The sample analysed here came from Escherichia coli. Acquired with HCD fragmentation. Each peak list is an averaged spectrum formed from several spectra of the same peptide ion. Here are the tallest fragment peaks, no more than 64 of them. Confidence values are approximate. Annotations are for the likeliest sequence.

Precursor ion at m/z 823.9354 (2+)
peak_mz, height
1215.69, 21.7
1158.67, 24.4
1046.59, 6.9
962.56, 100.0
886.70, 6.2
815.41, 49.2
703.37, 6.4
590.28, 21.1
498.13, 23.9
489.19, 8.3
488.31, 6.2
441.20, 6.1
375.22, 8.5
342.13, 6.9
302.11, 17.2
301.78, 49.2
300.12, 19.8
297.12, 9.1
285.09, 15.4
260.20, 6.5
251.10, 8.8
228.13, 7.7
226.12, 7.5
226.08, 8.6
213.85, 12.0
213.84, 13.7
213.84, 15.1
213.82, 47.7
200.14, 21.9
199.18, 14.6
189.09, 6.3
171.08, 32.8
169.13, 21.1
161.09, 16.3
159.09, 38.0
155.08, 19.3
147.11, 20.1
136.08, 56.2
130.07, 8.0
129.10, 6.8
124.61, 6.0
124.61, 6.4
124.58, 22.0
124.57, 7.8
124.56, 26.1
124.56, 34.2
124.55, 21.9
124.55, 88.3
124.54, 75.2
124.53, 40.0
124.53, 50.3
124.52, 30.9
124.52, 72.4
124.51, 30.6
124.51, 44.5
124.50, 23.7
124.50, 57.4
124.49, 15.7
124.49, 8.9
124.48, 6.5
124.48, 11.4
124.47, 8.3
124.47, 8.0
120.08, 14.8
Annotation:
- y1+, 147.11
- y2+, 260.20
- y4+, 488.31
- y8+, 962.56
- y10+, 1158.67
- y11+, 1215.69
- b2+, 189.09
- b5+, 489.19
- y1-H2O+, 129.10
- b2-H2O+, 171.08
- b3-H2O+, 300.12
- a2+, 161.09
- prec-NH3++, 815.41
- int(PTYID), 590.28
- int(PTYIDL), 703.37
- imm. Y, 136.08
Peptide: STENGPVPTYIDLLK
Chance of being right: 0.99
Also possible: none
PTMs: none; Molecular formula: C74H119N17O25; Calculated monoisotopic mass: 1645.8563 Da; Explained intensity: 27%; Order not fixed by the main ion series: S1-T2, E3-N4, P6-V7, P8-I11, D12-L13